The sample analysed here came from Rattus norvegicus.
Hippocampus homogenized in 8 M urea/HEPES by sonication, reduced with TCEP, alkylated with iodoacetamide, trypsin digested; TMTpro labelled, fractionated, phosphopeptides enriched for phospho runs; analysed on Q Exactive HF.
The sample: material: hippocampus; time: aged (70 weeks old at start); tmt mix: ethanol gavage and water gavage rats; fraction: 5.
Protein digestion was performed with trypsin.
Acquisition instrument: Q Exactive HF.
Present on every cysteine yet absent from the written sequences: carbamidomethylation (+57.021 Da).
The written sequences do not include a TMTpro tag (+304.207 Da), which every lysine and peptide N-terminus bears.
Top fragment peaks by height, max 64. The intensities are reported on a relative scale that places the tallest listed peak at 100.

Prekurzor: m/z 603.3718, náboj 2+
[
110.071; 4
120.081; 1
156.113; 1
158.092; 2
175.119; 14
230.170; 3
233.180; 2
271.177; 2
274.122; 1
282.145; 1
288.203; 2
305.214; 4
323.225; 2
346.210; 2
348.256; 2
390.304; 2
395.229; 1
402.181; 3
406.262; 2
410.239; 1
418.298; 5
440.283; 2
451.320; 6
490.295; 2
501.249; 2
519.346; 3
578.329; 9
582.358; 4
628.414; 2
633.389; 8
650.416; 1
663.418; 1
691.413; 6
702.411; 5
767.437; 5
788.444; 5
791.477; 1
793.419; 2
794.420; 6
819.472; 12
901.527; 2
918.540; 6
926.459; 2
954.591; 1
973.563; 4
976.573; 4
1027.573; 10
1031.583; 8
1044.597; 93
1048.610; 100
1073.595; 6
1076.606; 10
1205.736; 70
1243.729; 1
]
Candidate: LCLQVLR (prob. 99%)
Modifications: only the fixed ones | Chemical formula: C47[13C]7H97N13[15N]2O13S | Precursor mass error: +0.3 ppm | Intensity explained: 31% | Bonds covered: 6 of 6 | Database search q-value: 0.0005 | Source protein: Ral GTPase-activating protein subunit beta (Ralgapb, P86410) | Neutral mass: 1204.729 Da | Order taken from the database: none
Fragment matches:
158.092: y1-17
175.119: y1
271.177: y2-17
288.203: y2
305.214: tag ion
390.304: a1
418.298: b1
578.329: b2
628.414: y5
663.418: a3
691.413: b3
788.444: y6
791.477: a4
819.472: b4
918.540: b5
1205.736: precursor